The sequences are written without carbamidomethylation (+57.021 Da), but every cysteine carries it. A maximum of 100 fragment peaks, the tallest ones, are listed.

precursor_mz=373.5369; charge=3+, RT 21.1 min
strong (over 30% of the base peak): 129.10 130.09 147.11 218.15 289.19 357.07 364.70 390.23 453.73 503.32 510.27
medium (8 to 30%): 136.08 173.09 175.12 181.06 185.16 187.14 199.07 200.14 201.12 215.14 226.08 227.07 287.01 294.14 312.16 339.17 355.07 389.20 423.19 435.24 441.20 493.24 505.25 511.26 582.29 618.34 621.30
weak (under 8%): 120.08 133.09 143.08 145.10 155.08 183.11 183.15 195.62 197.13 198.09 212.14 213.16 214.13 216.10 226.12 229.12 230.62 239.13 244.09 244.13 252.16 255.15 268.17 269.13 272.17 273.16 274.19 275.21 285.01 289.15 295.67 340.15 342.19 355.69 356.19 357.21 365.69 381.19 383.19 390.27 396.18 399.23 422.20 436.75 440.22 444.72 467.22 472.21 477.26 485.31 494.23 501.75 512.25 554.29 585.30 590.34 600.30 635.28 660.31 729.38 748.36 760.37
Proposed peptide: VLERGEYPR (confidence 0.99)
Mods: none
Elemental formula: C49H79N15O15
Cleavages seen: 7 of 8
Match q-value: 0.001
Protein: Beta-crystallin A3 (CRYBA1, P11843)
Position in protein: 87-95
Organism: Bos taurus
Stretches of unproven order: G5-E6
Peaks accounted for: {"imm. Y": 136.08, "y1": 175.12, "a2": 185.16, "b2": 213.16, "y2-NH3": 255.15, "y2": 272.17, "y6++": 389.20, "y3": 435.24, "y7-H2O++": 444.72, "y7++": 453.73, "y8-NH3++": 501.75, "y8++": 510.27, "y5": 621.30, "y6-NH3": 760.37}

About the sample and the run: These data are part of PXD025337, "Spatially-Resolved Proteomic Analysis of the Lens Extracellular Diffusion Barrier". The sample under study is from Bos taurus. Conditions of this sample: material: lens cortex (laser capture microdissected). Protease: trypsin. The mass spectrometer used was Q Exactive Plus, with HCD as the fragmentation method.